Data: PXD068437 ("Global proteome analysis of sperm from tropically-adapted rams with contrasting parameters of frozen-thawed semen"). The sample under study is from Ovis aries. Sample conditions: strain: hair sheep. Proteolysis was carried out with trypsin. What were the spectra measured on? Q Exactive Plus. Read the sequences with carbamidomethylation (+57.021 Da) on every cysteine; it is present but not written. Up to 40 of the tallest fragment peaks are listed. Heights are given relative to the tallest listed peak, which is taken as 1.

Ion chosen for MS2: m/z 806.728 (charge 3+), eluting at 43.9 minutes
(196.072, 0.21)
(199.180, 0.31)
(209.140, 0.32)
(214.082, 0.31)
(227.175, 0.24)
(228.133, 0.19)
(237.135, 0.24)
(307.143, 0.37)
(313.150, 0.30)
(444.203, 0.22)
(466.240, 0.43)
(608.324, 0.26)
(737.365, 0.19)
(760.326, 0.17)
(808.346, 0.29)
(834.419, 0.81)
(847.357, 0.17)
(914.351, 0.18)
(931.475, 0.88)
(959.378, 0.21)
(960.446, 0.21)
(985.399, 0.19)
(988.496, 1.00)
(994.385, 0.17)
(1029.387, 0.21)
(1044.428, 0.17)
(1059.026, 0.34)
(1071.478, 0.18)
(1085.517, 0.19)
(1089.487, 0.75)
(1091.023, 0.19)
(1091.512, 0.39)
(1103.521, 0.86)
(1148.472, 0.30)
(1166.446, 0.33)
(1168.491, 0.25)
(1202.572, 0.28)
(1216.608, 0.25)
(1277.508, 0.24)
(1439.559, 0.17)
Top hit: LNCDKESLEIIDGPPESSSSLK (0.99)
Chemical formula: C101H168N26O40S; Calculated monoisotopic mass: 2417.1632 Da; Cleavages seen: 12 of 21; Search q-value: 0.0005; From protein: CUB domain-containing protein (JEQ12_011725, A0A836CSK9); Residues: 192-213; Peptide ends: one end was not made by the enzyme
Peak annotations:
- 988.496: y10
- 931.475: y9
- 1103.521: y11
- 834.419: y8
- 1089.487: b9
- 466.240: y9++
- 307.143: b5-H2O++
- 199.180: int(II-CO)
- 1202.572: b10
- 608.324: y6
- 1216.608: y12
- 227.175: int(II)
- 960.446: b8
- 228.133: b2
- 1085.517: y11-H2O
- 737.365: y7
- 1071.478: b9-H2O
- 760.326: b6
- 847.357: b7